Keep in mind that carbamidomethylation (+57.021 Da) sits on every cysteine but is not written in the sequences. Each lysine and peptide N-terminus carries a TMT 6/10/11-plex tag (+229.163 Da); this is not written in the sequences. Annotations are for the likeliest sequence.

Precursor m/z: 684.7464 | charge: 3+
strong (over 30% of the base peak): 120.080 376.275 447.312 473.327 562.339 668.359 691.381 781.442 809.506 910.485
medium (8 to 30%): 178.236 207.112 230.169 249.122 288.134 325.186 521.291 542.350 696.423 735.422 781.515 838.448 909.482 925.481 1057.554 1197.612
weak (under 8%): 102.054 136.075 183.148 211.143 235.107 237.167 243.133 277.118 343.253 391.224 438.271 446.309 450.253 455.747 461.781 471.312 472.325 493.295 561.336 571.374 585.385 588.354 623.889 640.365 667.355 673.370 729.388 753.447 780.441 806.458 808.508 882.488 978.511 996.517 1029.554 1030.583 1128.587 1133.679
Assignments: 120.080 (Imm-F), 230.169 (intact tag), 237.167 (y2++), 325.186 (int PLN), 343.253 (b1), 376.275 (y1), 438.271 (int IPLN), 471.312 (b2), 473.327 (y2), 542.350 (b3), 588.354 (y3), 696.423 (b5), 735.422 (y4), 781.515 (a6), 806.458 (y5), 809.506 (b6), 1133.679 (b9)
Ranking:
  LQAPGIPLNLAFDPK [secure]
Chemical formula: C91[13C]8H160N20[15N]2O24
Precursor mass error: -0.5 ppm
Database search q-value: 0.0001
Source protein: Endoglin (ENG, A0ABI8ALR9)
Location: 333-347
Organism: Felis catus
Precursor neutral mass: 2051.217 Da
Residues whose order the peaks leave open: P4-G5, P7-N9
Probable co-eluting peptide: GYAFIEFASFEDAK, charge 3, m/z 685.03; its peaks: 447.312 (y2), 450.253 (b2), 521.291 (b3), 562.339 (y3), 668.359 (b4), 691.381 (y4), 781.442 (b5), 838.448 (y5), 910.485 (b6), 925.481 (y6), 996.517 (y7), 1057.554 (b7), 1128.587 (b8)

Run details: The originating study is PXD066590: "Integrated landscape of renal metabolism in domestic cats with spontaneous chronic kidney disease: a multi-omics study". The biological material was derived from Felis catus. Digestion was done with trypsin. Tandem mass spectra were obtained on Orbitrap Fusion Lumos.